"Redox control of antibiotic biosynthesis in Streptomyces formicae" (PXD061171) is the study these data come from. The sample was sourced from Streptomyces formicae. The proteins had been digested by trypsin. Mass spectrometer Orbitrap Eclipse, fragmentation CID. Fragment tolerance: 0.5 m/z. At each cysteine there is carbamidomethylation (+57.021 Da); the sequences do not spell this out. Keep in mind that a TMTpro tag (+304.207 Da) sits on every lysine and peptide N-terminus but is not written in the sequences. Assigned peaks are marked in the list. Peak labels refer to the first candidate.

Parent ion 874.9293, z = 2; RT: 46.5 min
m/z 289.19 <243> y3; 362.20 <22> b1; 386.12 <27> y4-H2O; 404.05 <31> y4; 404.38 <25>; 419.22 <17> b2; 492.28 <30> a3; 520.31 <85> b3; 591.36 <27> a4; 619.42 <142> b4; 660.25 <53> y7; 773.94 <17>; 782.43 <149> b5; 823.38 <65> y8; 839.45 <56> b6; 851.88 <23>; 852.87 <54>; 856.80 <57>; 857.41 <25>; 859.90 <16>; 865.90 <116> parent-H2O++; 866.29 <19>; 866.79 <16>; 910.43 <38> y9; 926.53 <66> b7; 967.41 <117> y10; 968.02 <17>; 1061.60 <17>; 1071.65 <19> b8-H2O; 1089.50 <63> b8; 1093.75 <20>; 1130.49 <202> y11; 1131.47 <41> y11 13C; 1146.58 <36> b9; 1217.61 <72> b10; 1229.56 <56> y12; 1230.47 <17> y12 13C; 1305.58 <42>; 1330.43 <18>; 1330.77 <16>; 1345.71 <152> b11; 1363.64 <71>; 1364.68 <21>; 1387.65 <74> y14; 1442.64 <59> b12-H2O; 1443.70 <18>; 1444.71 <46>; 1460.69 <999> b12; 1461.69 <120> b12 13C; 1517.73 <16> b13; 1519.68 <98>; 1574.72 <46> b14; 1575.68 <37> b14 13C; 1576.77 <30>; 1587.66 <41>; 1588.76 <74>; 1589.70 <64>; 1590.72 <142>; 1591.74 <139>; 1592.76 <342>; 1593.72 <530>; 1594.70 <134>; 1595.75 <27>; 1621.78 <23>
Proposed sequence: GGTVYGSYGAQN(deam)GGR
Match confidence: near certain, 99%
Modified residues: deamidation on N12
Chemical formula: C68[13C]7H114N20[15N]2O26
Error: -0.6 ppm
Explained intensity: 60%
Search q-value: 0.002
Protein: Putative large secreted protein (KY5_1825, A0A291Q5T2)
Position in protein: 227-241